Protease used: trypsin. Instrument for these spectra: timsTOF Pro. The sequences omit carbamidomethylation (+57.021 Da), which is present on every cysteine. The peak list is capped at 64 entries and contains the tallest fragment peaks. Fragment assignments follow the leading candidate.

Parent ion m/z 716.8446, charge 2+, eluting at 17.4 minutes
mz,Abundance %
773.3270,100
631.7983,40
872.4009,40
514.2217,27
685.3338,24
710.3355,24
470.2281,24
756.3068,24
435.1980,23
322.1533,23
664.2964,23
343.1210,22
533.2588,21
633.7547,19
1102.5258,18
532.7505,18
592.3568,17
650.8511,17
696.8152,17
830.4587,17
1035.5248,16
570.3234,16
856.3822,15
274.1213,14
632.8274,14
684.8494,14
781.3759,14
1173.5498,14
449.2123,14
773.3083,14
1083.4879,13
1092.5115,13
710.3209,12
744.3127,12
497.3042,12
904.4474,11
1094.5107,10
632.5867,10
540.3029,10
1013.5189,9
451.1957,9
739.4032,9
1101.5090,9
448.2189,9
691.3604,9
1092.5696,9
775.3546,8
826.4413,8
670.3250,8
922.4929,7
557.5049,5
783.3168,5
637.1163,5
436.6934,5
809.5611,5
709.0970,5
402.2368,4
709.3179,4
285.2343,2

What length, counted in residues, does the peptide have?
Residues: 12.

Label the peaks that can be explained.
{"y2 +M(+15.99)R": 322.1533, "y3 +E": 451.1957, "y6 +GHQ": 773.3270, "y7 +V": 872.4009, "y10^2+ +YNL": 631.7983, "b4": 448.2189, "y6-17": 756.3068, "y9-64": 1035.5248, "p-64^2+": 684.8494}

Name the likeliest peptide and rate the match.
GLYNLVGHQEM(+15.99)R (99%)

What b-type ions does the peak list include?
b4.